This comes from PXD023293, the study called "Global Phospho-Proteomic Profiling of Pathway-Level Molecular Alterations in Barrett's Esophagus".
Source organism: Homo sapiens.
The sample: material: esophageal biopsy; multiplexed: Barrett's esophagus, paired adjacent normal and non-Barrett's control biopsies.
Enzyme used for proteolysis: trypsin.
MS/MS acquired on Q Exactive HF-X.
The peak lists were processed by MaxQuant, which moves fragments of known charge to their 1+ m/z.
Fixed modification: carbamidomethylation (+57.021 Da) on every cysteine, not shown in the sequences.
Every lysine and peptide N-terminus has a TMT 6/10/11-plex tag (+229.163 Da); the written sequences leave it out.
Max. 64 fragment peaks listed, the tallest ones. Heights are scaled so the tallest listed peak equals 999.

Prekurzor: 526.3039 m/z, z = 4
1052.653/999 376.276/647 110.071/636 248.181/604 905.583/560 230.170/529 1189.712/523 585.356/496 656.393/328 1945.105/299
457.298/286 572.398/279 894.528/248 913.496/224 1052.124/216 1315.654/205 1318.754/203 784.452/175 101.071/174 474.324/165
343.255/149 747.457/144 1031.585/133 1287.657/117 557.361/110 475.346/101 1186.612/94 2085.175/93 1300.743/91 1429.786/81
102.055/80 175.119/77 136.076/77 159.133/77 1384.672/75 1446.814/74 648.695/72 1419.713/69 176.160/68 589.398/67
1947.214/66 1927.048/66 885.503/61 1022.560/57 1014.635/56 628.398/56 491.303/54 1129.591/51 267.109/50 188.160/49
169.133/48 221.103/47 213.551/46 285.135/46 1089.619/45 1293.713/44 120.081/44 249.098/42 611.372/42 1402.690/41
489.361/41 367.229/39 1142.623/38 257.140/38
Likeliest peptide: LNQAQEHFGKDK
Estimated confidence: very strong, 99%
Next best: none
Precursor mass error: -1.1 ppm
Share of listed intensity explained: 62%
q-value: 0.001
Protein: Serotransferrin (TF, P02787)
Taxon: Homo sapiens
Fragment assignments:
1052.653/999[y5] 376.276/647[y1] 110.071/636[imm(H)] 248.181/604[unknown] 905.583/560[y4] 230.170/529[whole tag] 1189.712/523[y6] 585.356/496[b3] 656.393/328[b4] 1945.105/299[unknown]
457.298/286[b2] 572.398/279[unknown] 894.528/248[unknown] 913.496/224[b6] 1052.124/216[unknown] 1315.654/205[unknown] 1318.754/203[y7] 784.452/175[b5] 101.071/174[imm(Q)] 474.324/165[unknown]
343.255/149[b1] 747.457/144[unknown] 1031.585/133[unknown] 1287.657/117[unknown] 557.361/110[a3] 475.346/101[unknown] 1186.612/94[unknown] 2085.175/93[unknown] 1300.743/91[y7-18] 1429.786/81[y8-17]
102.055/80[imm(E)] 175.119/77[unknown] 136.076/77[unknown] 159.133/77[unknown] 1384.672/75[unknown] 1446.814/74[y8] 648.695/72[unknown] 1419.713/69[unknown] 176.160/68[unknown] 589.398/67[unknown]
1947.214/66[unknown] 1927.048/66[unknown] 885.503/61[a6] 1022.560/57[unknown] 1014.635/56[unknown] 628.398/56[a4] 491.303/54[y2] 1129.591/51[unknown] 267.109/50[internal EH] 188.160/49[unknown]
169.133/48[unknown] 221.103/47[unknown] 213.551/46[unknown] 285.135/46[internal HF] 1089.619/45[unknown] 1293.713/44[unknown] 120.081/44[imm(F)] 249.098/42[internal EH-18] 611.372/42[unknown] 1402.690/41[unknown]
489.361/41[unknown] 367.229/39[unknown] 1142.623/38[unknown] 257.140/38[internal HF-28]